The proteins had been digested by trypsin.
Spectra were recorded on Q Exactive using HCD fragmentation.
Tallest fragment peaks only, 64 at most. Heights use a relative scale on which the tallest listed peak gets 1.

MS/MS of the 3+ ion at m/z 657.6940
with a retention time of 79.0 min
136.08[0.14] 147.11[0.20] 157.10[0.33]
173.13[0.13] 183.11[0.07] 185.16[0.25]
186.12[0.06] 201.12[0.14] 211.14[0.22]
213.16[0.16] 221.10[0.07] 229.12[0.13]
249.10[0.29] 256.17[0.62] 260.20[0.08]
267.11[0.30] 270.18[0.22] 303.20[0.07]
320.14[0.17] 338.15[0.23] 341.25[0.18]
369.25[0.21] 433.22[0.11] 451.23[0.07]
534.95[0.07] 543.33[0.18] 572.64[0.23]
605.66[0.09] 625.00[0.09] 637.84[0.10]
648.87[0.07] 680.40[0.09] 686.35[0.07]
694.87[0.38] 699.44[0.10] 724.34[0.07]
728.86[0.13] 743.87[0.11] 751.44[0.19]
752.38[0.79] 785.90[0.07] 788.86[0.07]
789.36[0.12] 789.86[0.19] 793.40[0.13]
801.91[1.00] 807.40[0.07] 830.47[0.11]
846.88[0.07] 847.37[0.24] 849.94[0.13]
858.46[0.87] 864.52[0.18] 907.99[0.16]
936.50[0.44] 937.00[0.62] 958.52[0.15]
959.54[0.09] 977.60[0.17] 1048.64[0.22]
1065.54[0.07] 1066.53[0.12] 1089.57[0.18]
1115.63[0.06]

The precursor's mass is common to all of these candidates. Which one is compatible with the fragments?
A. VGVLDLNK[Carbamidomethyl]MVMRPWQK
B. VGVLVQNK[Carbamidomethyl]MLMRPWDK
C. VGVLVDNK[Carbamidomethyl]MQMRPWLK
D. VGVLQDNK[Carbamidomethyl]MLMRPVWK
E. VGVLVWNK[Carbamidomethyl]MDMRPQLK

C, namely VGVLVDNK[Carbamidomethyl]MQMRPWLK.

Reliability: probable, 90%
Fragment ions: 801.91: y12²⁺ | 858.46: y13²⁺ | 752.38: y11²⁺ | 937.00: y15²⁺ 13C | 256.17: b3 | 936.50: y15²⁺ | 694.87: y10²⁺ | 157.10: b2 | 185.16: internal-VL-CO | 572.64: y13³⁺ | 270.18: internal-GVL | 369.25: b4 | 147.11: y1 | 341.25: a4 | 1089.57: y8 | 543.33: y4 | 213.16: internal-VL | 907.99: y14²⁺ | 958.52: y7 | 849.94: y13-NH3²⁺ | 793.40: y12-NH3²⁺ | 830.47: y6 | 743.87: y11-NH3²⁺ | 699.44: y5 | 637.84: y9²⁺ | 605.66: y14³⁺ | 260.20: y2 | 686.35: y10-NH3²⁺